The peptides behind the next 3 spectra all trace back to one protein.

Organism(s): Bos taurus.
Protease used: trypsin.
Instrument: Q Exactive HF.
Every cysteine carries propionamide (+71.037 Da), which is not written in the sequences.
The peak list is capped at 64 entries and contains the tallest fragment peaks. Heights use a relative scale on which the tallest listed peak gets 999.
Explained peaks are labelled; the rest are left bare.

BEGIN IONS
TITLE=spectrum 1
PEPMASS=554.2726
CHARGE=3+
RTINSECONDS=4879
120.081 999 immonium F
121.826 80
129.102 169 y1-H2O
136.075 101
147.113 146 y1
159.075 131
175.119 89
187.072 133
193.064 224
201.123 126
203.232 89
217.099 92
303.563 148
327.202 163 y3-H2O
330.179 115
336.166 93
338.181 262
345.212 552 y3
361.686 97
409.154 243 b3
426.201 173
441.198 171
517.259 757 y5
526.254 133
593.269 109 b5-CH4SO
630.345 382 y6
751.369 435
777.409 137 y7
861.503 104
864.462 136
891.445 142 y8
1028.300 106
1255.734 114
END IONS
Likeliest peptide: M(ox)NFFTLNFLGDPTK (prob. 99%)

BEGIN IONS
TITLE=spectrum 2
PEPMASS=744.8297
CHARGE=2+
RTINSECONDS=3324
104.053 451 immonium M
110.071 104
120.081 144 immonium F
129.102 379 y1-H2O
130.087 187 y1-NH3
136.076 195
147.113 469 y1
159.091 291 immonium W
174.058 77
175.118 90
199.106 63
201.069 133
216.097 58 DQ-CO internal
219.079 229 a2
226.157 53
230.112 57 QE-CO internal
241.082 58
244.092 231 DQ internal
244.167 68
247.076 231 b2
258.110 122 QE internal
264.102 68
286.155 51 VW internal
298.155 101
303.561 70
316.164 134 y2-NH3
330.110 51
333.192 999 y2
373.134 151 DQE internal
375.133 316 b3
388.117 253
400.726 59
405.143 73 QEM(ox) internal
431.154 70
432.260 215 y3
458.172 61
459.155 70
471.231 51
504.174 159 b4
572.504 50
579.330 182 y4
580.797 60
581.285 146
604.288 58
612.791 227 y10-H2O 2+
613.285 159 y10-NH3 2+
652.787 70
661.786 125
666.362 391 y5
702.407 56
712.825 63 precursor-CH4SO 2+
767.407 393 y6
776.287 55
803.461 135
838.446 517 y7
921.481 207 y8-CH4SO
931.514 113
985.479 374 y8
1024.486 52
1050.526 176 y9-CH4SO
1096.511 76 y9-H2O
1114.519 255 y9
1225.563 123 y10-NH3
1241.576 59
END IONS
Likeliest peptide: MDQEM(ox)ATSFVWK (prob. 99%)

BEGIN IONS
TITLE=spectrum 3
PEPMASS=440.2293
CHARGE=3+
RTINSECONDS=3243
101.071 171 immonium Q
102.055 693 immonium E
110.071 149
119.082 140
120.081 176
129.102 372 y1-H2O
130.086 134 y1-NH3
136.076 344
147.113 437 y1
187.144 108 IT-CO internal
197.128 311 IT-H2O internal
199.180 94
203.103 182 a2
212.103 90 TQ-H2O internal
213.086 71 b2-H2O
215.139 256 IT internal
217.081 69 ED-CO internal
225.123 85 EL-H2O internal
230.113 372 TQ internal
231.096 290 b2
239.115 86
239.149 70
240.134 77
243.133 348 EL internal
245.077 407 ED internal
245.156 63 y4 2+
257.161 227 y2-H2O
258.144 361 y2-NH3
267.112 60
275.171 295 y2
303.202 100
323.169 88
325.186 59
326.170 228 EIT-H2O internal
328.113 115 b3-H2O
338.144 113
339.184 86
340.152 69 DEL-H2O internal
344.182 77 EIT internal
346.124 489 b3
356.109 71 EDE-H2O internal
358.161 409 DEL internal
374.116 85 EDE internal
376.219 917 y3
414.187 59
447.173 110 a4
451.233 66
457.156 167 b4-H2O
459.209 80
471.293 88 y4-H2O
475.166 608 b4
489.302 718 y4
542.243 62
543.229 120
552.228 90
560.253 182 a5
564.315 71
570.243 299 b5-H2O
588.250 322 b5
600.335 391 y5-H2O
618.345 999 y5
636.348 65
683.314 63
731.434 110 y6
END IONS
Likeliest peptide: TEDELLEITQK (prob. 99%)
Probable co-eluting peptide: EHALLAYTLGVK [z=3] - y3 303.202, b3 338.144, b4 451.233, b5 564.315

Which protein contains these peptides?
Carboxylic ester hydrolase (BREH1, F6RL89).

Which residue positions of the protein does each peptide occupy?
TEDELLEITQK (290-300), MNFFTLNFLGDPTK (301-314), MDQEMATSFVWK (373-384).

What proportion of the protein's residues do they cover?
They cover 7% of the protein, 37 of its 567 residues.